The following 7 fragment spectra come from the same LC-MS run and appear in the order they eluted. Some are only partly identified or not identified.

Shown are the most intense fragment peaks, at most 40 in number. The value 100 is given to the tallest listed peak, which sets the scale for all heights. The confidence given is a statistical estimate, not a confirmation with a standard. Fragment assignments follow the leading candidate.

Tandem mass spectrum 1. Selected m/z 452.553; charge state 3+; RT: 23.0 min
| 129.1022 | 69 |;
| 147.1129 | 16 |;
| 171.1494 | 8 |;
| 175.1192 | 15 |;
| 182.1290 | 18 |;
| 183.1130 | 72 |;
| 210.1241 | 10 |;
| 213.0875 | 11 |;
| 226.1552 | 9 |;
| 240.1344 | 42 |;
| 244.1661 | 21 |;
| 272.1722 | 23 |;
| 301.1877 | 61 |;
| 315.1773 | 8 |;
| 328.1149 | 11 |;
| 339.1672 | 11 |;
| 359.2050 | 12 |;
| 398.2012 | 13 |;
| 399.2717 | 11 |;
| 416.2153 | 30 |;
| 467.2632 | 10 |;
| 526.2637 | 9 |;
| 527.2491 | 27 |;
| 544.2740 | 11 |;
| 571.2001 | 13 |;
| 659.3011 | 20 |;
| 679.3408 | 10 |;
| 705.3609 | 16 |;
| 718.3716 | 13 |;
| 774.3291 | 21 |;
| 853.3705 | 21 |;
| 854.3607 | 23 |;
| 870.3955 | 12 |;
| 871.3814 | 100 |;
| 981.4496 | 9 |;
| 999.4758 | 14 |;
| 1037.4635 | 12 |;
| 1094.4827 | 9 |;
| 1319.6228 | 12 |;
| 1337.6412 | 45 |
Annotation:
y1 +K	147.1129
y2 +P	244.1661
y3 +G	301.1877
y4 +N[Deamidated]	416.2153
y5 +Q	544.2740
y6 +D	659.3011
y7 +D	774.3291
y8 +P	871.3814
y9 +K	999.4758
y1-H2O	129.1022
y2-H2O	226.1552
y4-H2O	398.2012
y5-NH3	527.2491
y8-H2O	853.3705
y8-NH3	854.3607
b2-H2O	210.1241
b3-H2O	339.1672
b4-H2O	467.2632
b6-H2O	679.3408
b9-H2O	1037.4635
b10-H2O	1094.4827
internal-PD	213.0875
internal-PDD	328.1149
internal-PDDQN[Deamidated]	571.2001
Peptide call: QVEKPDDQN[Deamidated]GPK
Posterior probability: 99%
Next best: none
Modifications: deamidation on N9
Chemical formula: C56H90N16O23
Calculated monoisotopic mass: 1354.6365 Da
From protein: Radial spoke head protein 9 homolog (g.28612, A0A1B6FI50)

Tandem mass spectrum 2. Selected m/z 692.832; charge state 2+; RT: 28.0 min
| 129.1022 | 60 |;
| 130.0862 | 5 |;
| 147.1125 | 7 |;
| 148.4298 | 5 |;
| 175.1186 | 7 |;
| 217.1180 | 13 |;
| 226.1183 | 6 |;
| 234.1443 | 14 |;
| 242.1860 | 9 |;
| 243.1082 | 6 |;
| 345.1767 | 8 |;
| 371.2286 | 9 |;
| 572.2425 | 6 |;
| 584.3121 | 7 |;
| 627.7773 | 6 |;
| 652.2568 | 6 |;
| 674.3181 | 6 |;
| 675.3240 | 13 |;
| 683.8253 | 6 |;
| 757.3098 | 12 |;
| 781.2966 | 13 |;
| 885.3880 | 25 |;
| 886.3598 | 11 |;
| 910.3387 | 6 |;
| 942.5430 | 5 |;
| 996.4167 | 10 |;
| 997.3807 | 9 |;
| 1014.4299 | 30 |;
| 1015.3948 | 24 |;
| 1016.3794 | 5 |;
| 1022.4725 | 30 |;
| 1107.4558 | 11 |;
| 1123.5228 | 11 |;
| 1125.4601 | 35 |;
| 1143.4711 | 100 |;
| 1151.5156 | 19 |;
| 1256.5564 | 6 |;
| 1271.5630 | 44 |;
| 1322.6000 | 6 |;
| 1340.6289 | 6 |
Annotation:
y1 +K	147.1125
y2 +S	234.1443
y9	885.3880
y10 +E	1014.4299
y11 +E	1143.4711
y11++	572.2425
y12 +K	1271.5630
b2 +LK	242.1860
b3 +E	371.2286
b10	1022.4725
b11 +E	1151.5156
y1-H2O	129.1022
y1-NH3	130.0862
y2-NH3	217.1180
y3-H2O	345.1767
y10-H2O	996.4167
y11-H2O	1125.4601
y12-NH3++	627.7773
a11	1123.5228
p-H2O++	683.8253
Peptide call: LKEEGAGVTDESK + a sodium ion in place of a proton (+21.982 Da) (site open)
Posterior probability: 90%
Next best: none

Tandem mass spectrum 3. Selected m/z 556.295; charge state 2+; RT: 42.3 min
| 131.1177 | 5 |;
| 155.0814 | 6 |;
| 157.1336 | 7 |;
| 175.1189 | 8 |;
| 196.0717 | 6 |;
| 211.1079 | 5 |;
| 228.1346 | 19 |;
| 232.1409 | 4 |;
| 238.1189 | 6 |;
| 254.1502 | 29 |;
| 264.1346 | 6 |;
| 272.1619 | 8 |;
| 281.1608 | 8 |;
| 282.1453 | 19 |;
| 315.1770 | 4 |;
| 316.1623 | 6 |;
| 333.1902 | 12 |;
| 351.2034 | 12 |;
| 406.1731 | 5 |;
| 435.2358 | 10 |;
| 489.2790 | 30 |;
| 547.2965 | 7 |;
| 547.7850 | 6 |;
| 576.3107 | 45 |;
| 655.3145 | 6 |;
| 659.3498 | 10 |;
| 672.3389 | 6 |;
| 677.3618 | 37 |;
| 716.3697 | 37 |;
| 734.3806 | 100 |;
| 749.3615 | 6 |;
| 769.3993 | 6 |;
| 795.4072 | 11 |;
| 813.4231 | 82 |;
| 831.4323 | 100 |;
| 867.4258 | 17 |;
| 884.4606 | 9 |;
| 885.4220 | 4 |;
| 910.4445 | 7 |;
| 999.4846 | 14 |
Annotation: none
Peptide call: none found

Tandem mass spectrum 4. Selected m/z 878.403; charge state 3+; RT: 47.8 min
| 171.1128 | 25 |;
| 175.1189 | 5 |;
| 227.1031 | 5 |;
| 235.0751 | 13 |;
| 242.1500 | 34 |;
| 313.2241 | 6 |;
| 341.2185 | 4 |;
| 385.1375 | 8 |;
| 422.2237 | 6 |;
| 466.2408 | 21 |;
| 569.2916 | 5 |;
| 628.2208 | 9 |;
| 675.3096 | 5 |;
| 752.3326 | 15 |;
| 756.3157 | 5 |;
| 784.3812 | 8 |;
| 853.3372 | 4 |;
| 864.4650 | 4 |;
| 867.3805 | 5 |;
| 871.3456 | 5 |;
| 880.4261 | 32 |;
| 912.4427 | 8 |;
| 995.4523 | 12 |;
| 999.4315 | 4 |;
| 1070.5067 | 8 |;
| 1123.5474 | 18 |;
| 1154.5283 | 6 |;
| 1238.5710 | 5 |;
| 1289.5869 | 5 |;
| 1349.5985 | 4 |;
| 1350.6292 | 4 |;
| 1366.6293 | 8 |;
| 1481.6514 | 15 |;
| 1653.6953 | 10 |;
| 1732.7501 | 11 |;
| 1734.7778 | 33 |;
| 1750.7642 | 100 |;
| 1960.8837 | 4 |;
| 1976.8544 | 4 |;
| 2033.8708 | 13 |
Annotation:
y1 +R	175.1189
y3 +YQ	466.2408
y6 +GND	752.3326
y7 +K	880.4261
y8 +D	995.4523
y9 +K	1123.5474
y10 +D	1238.5710
y11 +Q	1366.6293
y12 +D	1481.6514
y14 +GD	1653.6953
y15 +P	1750.7642
y17 +PE	1976.8544
y18 +G	2033.8708
b2 +AV	171.1128
b3 +A	242.1500
b4 +V	341.2185
y11-NH3	1349.5985
y11-NH3++	675.3096
y15-H2O	1732.7501
y15-NH3++	867.3805
a4	313.2241
internal-PE	227.1031
internal-PGDD	385.1375
internal-PGDDQD	628.2208
Peptide call: AVAVAGMGPEPGDDQDKDKGNDYQR
Posterior probability: 75%
Next best: other (25%)

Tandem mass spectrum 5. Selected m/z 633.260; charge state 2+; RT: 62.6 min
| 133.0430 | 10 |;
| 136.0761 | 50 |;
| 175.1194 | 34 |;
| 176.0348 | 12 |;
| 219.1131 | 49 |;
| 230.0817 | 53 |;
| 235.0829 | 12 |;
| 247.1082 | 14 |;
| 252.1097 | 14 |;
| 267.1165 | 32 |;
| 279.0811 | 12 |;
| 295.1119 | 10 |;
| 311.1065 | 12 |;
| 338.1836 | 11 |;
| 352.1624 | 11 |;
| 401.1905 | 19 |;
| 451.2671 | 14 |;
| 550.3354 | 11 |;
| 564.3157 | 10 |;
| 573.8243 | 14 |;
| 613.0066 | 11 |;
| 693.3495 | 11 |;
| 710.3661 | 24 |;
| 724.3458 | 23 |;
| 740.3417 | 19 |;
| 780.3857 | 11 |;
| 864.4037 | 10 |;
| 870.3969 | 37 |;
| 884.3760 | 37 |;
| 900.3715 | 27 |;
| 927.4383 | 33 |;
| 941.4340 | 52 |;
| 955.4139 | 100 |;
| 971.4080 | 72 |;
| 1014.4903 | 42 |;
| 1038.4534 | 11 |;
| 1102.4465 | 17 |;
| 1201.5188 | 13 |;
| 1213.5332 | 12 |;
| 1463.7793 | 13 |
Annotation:
y1 +R	175.1194
y2 +Y	338.1836
y3 +L	451.2671
y5 +C[Carbamidomethyl]E	740.3417
y6 +C[Carbamidomethyl]	900.3715
y7 +A	971.4080
y8 +M	1102.4465
b2 +YM	295.1119
a2	267.1165
Imm-C(cam)	133.0430
Imm-Y	136.0761
Peptide call: YMAC[Carbamidomethyl]C[Carbamidomethyl]ELYR
Posterior probability: 75%
Next best: other (25%)

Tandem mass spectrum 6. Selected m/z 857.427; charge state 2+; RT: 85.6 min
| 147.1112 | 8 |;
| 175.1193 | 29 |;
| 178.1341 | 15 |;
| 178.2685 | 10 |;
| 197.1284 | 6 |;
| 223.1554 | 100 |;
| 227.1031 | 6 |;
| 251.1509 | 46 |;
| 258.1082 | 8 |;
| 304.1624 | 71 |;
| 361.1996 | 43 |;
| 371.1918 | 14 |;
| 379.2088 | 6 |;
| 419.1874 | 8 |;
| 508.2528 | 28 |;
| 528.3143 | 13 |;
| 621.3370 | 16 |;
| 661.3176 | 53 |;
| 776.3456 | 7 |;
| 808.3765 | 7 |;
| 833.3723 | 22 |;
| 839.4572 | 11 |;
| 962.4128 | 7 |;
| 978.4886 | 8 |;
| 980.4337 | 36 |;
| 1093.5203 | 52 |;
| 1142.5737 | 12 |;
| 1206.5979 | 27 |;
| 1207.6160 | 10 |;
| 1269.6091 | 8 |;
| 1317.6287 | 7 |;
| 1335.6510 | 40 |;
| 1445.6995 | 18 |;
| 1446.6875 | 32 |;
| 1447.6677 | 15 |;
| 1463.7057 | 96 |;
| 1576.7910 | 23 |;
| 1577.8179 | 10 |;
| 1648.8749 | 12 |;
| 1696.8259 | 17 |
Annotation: none
Peptide call: unknown

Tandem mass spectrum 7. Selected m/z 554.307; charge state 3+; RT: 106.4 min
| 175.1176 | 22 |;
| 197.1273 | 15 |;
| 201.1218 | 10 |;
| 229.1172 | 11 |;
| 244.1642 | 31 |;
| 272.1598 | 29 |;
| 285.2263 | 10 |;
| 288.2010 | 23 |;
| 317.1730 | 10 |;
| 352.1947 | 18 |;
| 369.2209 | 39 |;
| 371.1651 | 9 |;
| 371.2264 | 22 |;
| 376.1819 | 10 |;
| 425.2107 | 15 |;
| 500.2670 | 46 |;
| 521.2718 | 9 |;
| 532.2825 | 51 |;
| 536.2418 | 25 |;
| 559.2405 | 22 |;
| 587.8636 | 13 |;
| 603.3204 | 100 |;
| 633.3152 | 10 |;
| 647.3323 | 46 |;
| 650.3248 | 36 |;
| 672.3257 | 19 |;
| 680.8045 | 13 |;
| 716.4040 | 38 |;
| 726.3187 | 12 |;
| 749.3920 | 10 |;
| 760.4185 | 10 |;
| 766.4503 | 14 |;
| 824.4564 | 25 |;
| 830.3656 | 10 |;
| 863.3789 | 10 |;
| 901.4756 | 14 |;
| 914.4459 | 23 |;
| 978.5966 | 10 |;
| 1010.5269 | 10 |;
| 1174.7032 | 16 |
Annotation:
y1 +R	175.1176
y3 +PP	369.2209
y4 +Y	532.2825
y5 +A	603.3204
y6 +I	716.4040
y8 +GQ	901.4756
b2 +[Carbamidomethyl]-TI	272.1598
b3 +V	371.2264
b4 +E	500.2670
b5 +F	647.3323
b6 +L	760.4185
y3-NH3	352.1947
a2	244.1642
internal-VE-CO	201.1218
internal-VE	229.1172
internal-VEF	376.1819
Peptide call: [Carbamidomethyl]-TIVEFLGQIAYPPR
Posterior probability: 75%
Next best: other (25%)

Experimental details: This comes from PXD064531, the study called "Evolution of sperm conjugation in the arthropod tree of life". The sample: organism: Cuerna striata; material: spermatostyles (pooled from several males); extract: SDS-PAGE gel slice, in-gel tryptic digest; fraction: gel slice 2. Proteins were proteolysed with trypsin. Spectrometer: Orbitrap Fusion Lumos.